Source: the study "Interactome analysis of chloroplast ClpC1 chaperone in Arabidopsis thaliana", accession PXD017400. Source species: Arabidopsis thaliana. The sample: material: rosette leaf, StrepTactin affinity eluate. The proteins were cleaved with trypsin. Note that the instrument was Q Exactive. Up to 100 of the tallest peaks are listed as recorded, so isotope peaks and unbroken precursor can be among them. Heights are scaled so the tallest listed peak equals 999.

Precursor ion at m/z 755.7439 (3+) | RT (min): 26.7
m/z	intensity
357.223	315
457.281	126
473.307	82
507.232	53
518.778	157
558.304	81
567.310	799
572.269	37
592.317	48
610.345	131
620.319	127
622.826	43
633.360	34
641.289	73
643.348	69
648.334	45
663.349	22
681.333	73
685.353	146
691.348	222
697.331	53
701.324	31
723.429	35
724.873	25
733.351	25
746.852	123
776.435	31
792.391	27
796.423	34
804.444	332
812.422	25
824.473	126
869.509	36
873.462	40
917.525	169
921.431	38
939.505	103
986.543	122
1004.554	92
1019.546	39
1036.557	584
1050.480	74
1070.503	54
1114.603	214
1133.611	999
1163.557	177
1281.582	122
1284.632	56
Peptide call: GGGPTHLAILSQPPDTIHGQLR, 0.99
Elemental formula: C99H161N31O30; Precursor mass error: +3.2 ppm; Bond coverage: 11 of 21; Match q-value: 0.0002
What each peak is: y10 at 1133.611, y10 2+ at 567.310, y9 at 1036.557, b9 at 804.444, b12-H2O at 1114.603, b10 at 917.525, y9 2+ at 518.778, y5 at 610.345, b7 at 620.319, y7 at 824.473, b11-H2O at 986.543, y8 at 939.505, b11 at 1004.554, b12-NH3 2+ at 558.304, b6 at 507.232, y11-NH3 2+ at 622.826, y6 at 723.429